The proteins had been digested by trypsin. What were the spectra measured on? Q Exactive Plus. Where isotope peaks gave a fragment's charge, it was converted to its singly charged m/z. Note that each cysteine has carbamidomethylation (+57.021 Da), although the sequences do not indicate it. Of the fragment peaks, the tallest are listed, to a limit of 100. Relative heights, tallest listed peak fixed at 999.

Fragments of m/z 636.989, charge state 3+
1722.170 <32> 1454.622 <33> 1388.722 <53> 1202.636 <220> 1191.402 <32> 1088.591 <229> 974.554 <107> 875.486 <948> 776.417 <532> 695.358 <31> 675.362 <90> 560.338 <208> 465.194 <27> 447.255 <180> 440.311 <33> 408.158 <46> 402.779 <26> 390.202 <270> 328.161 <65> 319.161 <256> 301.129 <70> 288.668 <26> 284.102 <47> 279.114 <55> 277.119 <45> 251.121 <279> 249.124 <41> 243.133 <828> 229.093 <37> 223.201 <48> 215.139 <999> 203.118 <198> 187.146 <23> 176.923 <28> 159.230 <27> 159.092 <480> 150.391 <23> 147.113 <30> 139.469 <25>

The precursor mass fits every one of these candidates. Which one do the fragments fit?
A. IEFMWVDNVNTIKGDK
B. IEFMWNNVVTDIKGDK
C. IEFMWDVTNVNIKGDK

IEFMWNNVVTDIKGDK, labeled B. Matched b and y fragment ions: 8 for A, 13 for B and 8 for C.

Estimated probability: 99%
Peak annotations:
y1+: 147.113
imm W: 159.092
a2+: 215.139
NN internal: 229.093
b2+: 243.133
EF-CO internal: 249.124
FM-CO internal: 251.121
EF internal: 277.119
FM internal: 279.114
WN internal: 301.129
y3+: 319.161
NNV internal: 328.161
b3+: 390.202
EFM internal: 408.158
y4+: 447.255
FMW internal: 465.194
y5+: 560.338
y6+: 675.362
y7+: 776.417
y8+: 875.486
y9+: 974.554
y10+: 1088.591
y11+: 1202.636
y12+: 1388.722